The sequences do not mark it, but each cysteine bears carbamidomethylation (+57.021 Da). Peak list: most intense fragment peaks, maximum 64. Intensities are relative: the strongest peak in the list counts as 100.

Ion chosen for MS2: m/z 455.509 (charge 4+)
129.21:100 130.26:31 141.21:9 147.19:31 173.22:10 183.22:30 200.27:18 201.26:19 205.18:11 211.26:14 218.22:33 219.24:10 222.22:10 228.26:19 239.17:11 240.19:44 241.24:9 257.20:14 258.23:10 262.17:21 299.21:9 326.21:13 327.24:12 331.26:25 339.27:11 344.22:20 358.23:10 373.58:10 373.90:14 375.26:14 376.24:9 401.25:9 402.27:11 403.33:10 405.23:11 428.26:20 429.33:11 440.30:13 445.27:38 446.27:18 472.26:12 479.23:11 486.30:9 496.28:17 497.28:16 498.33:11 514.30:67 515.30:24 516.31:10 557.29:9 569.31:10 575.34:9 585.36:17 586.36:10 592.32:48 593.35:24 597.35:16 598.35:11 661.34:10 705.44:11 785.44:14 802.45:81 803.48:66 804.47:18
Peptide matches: {"KQSLGM[Oxidation]VEKPIFNLAK": 0.99}
Modifications: oxidation on M6 | Molecular formula: C82H139N21O23S | Calculated mass: 1818.0073 Da | Intensity explained: 52% | Bonds covered: 11 of 15 | Source protein: Uncharacterized protein (Tery_3815, Q10Y15) | Order not fixed by the main ion series: K1-Q2, L4-G5, V7-K9
Fragment ions: y1 (147.19), y2 (218.22), y3 (331.26), y4 (445.27), y5 (592.32), y6 (705.44), y7 (802.45), b2 (257.20), b3 (344.22), b5 (514.30), b6 (661.34), y4-NH3 (428.26), y5-NH3 (575.34), y7-NH3 (785.44), b2-H2O (239.17), b2-NH3 (240.19), b3-H2O (326.21), b4-NH3 (440.30), b5-H2O (496.28), b2²⁺ or y1-H2O (129.21), b5 isotope (515.30), y5 isotope (593.35)

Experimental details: This sample is of Trichodesmium erythraeum IMS101 origin. Sample details: strain: IMS101. Protein digestion was performed with trypsin. Spectrometer: Orbitrap Fusion. The fragment scans are low resolution (about ±0.5 m/z).